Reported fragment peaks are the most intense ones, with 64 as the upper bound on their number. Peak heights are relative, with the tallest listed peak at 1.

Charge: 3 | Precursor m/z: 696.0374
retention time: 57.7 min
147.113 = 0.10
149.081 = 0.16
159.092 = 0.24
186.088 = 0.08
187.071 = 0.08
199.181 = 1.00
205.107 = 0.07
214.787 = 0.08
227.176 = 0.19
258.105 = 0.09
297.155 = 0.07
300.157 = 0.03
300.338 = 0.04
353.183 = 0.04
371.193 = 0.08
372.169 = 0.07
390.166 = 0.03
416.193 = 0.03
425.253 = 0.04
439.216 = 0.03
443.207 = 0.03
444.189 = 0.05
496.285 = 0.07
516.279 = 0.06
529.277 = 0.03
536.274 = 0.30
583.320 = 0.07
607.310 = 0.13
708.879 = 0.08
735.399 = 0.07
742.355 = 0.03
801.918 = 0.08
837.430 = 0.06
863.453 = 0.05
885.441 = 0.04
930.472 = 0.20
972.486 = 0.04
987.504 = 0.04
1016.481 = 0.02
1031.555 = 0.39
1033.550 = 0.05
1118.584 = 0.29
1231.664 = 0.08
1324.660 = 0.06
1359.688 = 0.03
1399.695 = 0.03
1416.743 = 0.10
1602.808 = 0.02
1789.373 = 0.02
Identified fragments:
147.113,y1
159.092,immonium W
186.088,int GQ
187.071,int GE
199.181,a2
227.176,b2
297.155,int PAQ
300.157,int IGE
371.193,int IGEA
372.169,int WGQ
390.166,int PYE
425.253,int PAQK
439.216,y3
443.207,int AWGQ
444.189,int GEAW
496.285,int PAQKA
516.279,y9++
536.274,y4
607.310,y5
708.879,y13++
735.399,y6
801.918,y14++
837.430,y15++
863.453,y7
930.472,y17++
1031.555,y9
1118.584,y10
1231.664,y11
1399.695,y13-NH3
1416.743,y13
1602.808,y14
Putative peptide: LIGEAWGQLSPAQKAPYEK, probability 99%
Mods: none
Share of listed intensity explained: 81%
Bonds covered: 13 of 18
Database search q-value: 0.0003
Protein: High mobility group protein B2 (PF3D7_0817900, Q8IB14)
Protein positions: 59-77
Protein's organism: Plasmodium falciparum
Precursor neutral mass: 2085.090 Da
Order not shown by the fragments: G3-E4, G7-Q8, P11-A12, Y17-E18

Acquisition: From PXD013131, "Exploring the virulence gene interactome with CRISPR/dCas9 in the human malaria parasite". The analysed material came from Plasmodium falciparum 3D7. Digested with trypsin. Instrument: Q Exactive HF-X (fragmentation by HCD).